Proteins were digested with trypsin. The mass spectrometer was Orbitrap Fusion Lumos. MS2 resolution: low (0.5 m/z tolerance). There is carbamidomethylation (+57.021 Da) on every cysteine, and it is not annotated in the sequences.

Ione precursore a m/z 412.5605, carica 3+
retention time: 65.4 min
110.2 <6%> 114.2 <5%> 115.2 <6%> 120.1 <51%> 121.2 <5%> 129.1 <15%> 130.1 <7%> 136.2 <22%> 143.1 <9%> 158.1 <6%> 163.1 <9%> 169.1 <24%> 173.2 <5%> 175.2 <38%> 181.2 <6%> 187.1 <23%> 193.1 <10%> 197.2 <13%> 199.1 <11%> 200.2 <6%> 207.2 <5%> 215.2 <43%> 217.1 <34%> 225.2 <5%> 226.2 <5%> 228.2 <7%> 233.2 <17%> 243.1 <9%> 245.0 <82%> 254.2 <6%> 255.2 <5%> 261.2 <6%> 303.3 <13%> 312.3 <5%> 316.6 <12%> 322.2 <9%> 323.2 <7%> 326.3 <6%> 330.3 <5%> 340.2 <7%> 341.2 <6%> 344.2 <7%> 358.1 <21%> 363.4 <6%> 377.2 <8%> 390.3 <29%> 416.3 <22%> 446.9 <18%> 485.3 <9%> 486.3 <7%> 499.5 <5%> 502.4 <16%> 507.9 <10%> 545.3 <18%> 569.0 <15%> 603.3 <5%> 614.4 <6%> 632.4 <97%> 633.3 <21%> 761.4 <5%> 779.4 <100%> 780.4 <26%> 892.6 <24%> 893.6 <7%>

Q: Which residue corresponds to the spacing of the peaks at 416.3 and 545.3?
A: Observed difference: 129.0. Matching residue: glutamate (E). Residue mass: 129.0.

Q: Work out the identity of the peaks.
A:
120.1: immonium F
158.1: y1-NH3
175.2: y1
187.1: a2
197.2: b2-H2O
215.2: b2
303.3: y2
316.6: y5(2+)
344.2: b3
390.3: y6(2+)
416.3: y3
446.9: y7(2+)
502.4: y8-H2O(2+)
545.3: y4
569.0: y9(2+)
614.4: y5-H2O
632.4: y5
633.3: y5 isotope
761.4: y6-H2O
779.4: y6
780.4: y6 isotope
892.6: y7
893.6: y7 isotope

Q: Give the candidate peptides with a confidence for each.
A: VDELFSELKR, secure

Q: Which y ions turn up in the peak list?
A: y1, y2, y3, y4, y5, y6, y7 and y9.

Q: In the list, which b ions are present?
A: b2 and b3.

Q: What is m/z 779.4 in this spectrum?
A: The peak at m/z 779.4 is assigned to y6, which represents the last 6 residues (FSELKR), charge 1+.

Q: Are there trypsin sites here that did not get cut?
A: 1 found, after K9.